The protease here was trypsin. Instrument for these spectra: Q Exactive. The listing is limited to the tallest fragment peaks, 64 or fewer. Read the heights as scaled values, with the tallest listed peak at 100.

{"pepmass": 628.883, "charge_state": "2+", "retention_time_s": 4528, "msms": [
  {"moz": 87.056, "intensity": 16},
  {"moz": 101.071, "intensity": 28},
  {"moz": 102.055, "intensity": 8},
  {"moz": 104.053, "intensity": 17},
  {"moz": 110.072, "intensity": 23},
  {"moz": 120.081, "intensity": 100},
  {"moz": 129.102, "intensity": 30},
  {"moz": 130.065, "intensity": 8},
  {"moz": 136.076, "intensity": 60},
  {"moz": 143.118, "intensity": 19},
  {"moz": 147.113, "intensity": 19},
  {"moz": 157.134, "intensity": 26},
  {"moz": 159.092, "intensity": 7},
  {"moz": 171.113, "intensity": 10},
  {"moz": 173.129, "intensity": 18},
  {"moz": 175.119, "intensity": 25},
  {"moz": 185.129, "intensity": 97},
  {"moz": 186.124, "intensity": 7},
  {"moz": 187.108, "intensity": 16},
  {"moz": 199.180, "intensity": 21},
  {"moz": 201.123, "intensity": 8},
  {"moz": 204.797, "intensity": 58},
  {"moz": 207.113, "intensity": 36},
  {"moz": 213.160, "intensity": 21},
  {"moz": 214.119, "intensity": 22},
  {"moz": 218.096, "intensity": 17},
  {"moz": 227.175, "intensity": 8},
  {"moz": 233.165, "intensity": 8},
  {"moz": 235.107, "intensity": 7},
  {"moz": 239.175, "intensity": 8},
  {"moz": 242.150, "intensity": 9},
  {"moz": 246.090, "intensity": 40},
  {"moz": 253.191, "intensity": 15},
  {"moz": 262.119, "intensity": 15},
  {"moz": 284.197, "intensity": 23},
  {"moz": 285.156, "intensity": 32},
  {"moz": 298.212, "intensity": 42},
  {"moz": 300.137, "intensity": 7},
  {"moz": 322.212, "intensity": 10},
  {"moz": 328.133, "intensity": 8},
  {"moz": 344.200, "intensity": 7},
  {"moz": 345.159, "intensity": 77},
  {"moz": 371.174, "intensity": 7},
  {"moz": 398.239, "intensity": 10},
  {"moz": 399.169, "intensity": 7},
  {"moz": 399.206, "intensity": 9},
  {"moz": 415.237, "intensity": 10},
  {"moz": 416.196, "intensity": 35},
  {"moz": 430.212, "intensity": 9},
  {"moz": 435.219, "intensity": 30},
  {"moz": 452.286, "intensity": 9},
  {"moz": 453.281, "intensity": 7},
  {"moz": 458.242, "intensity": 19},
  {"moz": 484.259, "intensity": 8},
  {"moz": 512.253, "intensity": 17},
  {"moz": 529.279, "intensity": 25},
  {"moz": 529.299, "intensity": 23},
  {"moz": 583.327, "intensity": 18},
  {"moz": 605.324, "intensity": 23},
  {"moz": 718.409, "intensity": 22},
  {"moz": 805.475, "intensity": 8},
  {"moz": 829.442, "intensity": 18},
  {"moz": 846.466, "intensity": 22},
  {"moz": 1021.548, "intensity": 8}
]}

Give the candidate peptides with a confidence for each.
IALIQLAVSSNK (very strong, 99%)

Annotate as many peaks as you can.
87.056 immonium N | 101.071 immonium Q | 129.102 y1-H2O | 147.113 y1 | 157.134 a2 | 185.129 b2 | 284.197 internal LAV | 298.212 b3 | 435.219 y4 | 605.324 y6 | 718.409 y7 | 829.442 y8-NH3 | 846.466 y8

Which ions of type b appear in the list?
b2 and b3.

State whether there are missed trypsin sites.
There are none.